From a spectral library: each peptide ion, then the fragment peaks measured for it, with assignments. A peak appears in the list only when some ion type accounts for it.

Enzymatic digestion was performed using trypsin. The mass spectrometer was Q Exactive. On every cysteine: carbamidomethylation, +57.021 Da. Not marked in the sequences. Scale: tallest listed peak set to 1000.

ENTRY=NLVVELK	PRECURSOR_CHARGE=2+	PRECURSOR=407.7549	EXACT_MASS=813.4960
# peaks
147.112/137 = y1
171.148/40 = internal VV-CO
199.143/107 = internal VV
200.138/1000 = a2
201.122/21 = internal VE-CO
228.133/194 = b2
229.117/84 = internal VE
260.195/529 = y2
327.199/21 = b3
328.185/217 = internal VVE
371.226/221 = y3-H2O
389.237/137 = y3
488.305/592 = y4
587.373/806 = y5
Estimated confidence: 95%

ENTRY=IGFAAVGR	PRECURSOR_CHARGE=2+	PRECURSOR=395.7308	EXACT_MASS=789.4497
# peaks
143.117/44 = a2
171.112/106 = b2
175.118/82 = y1
191.117/70 = internal FA-CO
215.113/31 = y2-NH3
219.112/55 = internal FA
232.139/38 = y2
276.132/64 = internal GFA
314.179/34 = y3-NH3
318.178/52 = b3
331.206/114 = y3
347.169/40 = internal GFAA
402.244/429 = y4
473.281/588 = y5
620.348/329 = y6
677.369/1000 = y7
Estimated confidence: 99%